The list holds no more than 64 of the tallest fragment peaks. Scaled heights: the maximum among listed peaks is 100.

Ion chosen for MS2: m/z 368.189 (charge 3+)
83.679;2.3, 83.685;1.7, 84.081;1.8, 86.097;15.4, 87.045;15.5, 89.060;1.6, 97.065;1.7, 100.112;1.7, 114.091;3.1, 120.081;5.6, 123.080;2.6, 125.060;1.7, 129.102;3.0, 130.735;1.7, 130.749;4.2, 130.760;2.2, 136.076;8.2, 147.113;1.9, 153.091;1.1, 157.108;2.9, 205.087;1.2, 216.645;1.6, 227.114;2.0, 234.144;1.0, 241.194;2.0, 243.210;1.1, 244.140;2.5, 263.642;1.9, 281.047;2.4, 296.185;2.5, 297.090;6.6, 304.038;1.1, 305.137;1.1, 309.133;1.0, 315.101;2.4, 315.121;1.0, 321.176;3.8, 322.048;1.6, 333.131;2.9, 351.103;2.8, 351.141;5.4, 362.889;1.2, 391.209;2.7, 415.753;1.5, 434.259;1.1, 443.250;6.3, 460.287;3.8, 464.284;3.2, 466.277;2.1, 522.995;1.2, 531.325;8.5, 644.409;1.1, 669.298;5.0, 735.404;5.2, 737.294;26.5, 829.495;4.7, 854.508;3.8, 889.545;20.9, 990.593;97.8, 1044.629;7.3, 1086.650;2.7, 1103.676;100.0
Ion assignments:
147.11,y1
234.14,y2
321.18,y3
434.26,y4
244.14,b2
391.21,b3
669.30,b5
129.10,y1-H2O
227.11,b2-NH3
84.08,imm. K-NH3
86.10,imm. L/I
120.08,imm. F
136.08,imm. Y
Best match: SRFYDLSSK
Estimated probability: 90%
Also possible: none in contention
Chemical formula: C49H75N13O16
Share of listed intensity explained: 12%
Source protein: 26S proteasome non-ATPase regulatory subunit 13 (PSMD13, Q9UNM6)
Protein positions: 153-161
Protein's organism: Homo sapiens
Measured neutral mass: 1101.545 Da
Order taken from the database: S1-R2, Y4-D5

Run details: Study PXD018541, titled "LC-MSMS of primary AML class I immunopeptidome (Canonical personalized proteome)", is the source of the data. Organism(s): Homo sapiens. Sample conditions: material: leukemic blasts; clinical group: acute myeloid leukemia; extract: MHC class I peptides. Measurement was carried out with no protease digestion. Measurements were performed with Q Exactive HF as the instrument.